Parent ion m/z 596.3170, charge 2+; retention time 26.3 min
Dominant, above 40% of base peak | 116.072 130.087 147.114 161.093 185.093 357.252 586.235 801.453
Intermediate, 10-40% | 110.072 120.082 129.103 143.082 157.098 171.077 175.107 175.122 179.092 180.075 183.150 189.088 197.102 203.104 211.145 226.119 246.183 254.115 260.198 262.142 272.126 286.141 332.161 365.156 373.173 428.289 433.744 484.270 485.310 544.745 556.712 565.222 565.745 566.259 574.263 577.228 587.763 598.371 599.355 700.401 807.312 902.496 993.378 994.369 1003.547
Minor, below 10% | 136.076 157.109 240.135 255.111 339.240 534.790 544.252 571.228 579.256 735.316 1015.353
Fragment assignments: y1 +K 147.114; y2 +I 260.198; y3 +P 357.252; y4 +A 428.289; y5 +G 485.310; y6 +N 599.355; y7 +T 700.401; y8 +T 801.453; y9 +T 902.496; y10 +T 1003.547; b2 +ST 189.088; y1-H2O 129.103; y1-NH3 130.087; y3-H2O 339.240; b2-H2O 171.077; b3-H2O 272.126; b4-H2O 373.173; a2 161.093; a3 262.142; internal GAP 226.119
Peptide call: STTTTTNGAPIK (firm)
Modifications: none
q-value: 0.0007
Protein's organism: Candida albicans
Neutral mass: 1190.619 Da
Cleavage: one end was not made by the enzyme
Residues the ladder does not order: S1-T2

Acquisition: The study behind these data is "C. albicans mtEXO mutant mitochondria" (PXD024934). The analysed material came from Candida albicans. The sample: material: isolated mitochondria; extract: FASP trypsin digest. Peptides were generated by digestion with trypsin. These are HCD spectra acquired on LTQ Orbitrap Elite.